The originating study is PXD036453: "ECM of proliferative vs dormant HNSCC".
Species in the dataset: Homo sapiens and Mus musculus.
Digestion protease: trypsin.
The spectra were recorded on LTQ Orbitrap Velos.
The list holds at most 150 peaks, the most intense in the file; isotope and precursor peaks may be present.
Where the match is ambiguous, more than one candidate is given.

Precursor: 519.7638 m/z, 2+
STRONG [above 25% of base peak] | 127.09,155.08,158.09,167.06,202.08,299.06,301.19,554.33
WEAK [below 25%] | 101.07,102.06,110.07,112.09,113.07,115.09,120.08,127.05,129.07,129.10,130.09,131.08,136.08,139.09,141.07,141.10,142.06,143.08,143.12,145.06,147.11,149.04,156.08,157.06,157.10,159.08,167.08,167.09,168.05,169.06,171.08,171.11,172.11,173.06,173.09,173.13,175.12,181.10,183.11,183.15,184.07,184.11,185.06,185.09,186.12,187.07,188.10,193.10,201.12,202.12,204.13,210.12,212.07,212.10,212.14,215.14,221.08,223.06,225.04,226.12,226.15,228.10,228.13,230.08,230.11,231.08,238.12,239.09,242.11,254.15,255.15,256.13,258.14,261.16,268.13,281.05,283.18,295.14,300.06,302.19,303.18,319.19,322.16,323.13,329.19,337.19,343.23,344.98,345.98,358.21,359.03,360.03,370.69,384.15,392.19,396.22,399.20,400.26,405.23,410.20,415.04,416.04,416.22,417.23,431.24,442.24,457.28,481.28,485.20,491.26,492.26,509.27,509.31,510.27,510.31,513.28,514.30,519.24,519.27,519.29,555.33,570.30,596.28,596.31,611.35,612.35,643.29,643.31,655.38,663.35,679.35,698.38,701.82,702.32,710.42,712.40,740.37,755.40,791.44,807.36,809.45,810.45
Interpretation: (+57.02)-GDPGTPGVPGK [0.70] / anything else [0.30]
Fragment assignments: 129.10 = y1-H2O; 130.09 = y1-NH3; 147.11 = y1; 186.12 = y2-H2O; 202.08 = a2; 204.13 = y2; 212.07 = b2-H2O; 230.08 = b2; 231.08 = b2 iso1; 238.12 = int PGT-H2O; 254.15 = int PGV; 256.13 = int PGT; 283.18 = y3-H2O; 301.19 = y3; 302.19 = y3 iso1; 319.19 = y7-H2O 2+; 384.15 = b4; 396.22 = y9-H2O 2+; 400.26 = y4; 405.23 = y9 2+; 410.20 = int PGTPG; 457.28 = y5; 485.20 = b5; 509.27 = int PGTPGV; 510.27 = int PGTPGV iso1; 554.33 = y6; 555.33 = y6 iso1; 655.38 = y7; 712.40 = y8; 791.44 = y9-H2O; 809.45 = y9; 810.45 = y9 iso1